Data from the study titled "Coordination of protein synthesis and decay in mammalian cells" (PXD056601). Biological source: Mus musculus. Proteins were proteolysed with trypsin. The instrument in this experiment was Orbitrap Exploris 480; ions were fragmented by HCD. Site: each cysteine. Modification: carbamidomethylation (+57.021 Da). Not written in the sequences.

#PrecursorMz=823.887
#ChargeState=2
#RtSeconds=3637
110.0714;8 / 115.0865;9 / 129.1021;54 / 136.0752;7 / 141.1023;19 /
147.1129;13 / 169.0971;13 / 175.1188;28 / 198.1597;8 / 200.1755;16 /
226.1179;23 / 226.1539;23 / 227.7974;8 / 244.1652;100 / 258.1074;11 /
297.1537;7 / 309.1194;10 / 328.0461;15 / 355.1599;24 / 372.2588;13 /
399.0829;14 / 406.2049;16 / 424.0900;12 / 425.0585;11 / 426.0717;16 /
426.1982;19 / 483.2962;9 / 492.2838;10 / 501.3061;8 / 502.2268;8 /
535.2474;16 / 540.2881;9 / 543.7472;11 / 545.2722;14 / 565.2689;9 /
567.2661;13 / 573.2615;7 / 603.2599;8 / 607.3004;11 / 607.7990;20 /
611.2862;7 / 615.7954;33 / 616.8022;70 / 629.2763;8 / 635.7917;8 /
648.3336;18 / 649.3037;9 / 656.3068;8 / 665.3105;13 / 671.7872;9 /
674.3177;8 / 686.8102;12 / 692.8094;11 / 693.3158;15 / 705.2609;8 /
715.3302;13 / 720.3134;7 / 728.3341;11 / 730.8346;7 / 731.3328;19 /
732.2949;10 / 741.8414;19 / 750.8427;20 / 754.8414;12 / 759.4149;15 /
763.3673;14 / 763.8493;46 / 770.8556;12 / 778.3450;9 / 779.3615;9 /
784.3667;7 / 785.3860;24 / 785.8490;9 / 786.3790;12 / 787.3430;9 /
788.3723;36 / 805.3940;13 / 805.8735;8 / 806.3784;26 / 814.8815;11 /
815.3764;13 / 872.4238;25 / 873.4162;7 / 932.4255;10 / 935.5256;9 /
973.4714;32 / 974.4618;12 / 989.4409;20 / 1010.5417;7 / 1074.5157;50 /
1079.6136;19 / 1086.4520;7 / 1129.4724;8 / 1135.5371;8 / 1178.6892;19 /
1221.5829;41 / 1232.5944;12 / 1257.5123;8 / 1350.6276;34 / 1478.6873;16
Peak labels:
1074.52  y10
1221.58  y11
788.37  y14(2+)
1350.63  y12
973.47  y9
175.12  y1
872.42  y8
355.16  internal PQE
785.39  y7
426.20  b4
731.33  y13-NH3(2+)
141.10  a2
648.33  y6
406.20  y4
1478.69  y13
535.25  y5
693.32  b13(2+)
545.27  a5
815.38  parent-NH3(2+)
169.10  b2
814.88  parent-H2O(2+)
779.36  y14-H2O(2+)
656.31  b6-H2O
110.07  immonium H
674.32  b6
502.23  internal PQEF
297.15  b3
730.83  y13-H2O(2+)
573.26  b5
First choice: APQEFTTSHLESGSR, probable
Modifications: none
Molecular formula: C69H107N21O26
Calculated monoisotopic mass: 1645.7696 Da
Intensity explained: 33%
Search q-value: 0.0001
Precursor neutral mass: 1645.759 Da
Residues the ladder does not order: S12-G13